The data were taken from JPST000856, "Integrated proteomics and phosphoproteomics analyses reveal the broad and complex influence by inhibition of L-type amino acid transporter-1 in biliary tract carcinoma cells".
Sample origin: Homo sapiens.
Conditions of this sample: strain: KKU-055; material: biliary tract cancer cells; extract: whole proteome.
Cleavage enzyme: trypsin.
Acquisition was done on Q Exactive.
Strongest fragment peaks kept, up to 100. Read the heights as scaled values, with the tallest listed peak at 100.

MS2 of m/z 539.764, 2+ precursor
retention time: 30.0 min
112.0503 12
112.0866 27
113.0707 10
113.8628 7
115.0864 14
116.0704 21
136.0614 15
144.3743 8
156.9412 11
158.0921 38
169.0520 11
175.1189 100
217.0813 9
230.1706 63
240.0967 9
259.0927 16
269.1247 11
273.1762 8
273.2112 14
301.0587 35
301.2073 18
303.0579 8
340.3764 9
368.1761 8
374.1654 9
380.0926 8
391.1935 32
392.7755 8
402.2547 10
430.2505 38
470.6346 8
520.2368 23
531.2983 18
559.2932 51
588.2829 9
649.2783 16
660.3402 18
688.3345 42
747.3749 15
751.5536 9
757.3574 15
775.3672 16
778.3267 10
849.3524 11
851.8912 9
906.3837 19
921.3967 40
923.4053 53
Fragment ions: y1 +R at 175.12, y3 +SE at 391.19, y4 +E at 520.24, y5 +E at 649.28, y6 +E at 778.33, b1 +(+229.16)-A at 301.21, b2 +E at 430.25, b3 +E at 559.29, b4 +E at 688.33, b5 +S at 775.37, y1-NH3 at 158.09, y3-NH3 at 374.17, b5-H2O at 757.36, a1 at 273.21, a2 at 402.25, a3 at 531.30, a4 at 660.34, a5 at 747.37, internal ES at 217.08, internal EE at 259.09, R-NH3 immonium at 112.09, cleaved tag at 230.17
Ranked matches: {"(+229.16)-AEEESER": 0.99}
Chemical formula: C40[13C]4H72N11[15N]O19
Intensity explained: 62%
Protein match: Asparagine synthetase [glutamine-hydrolyzing] (ASNS, P08243)
Location: 386-392
Observed mass: 1077.513 Da
Order taken from the database: none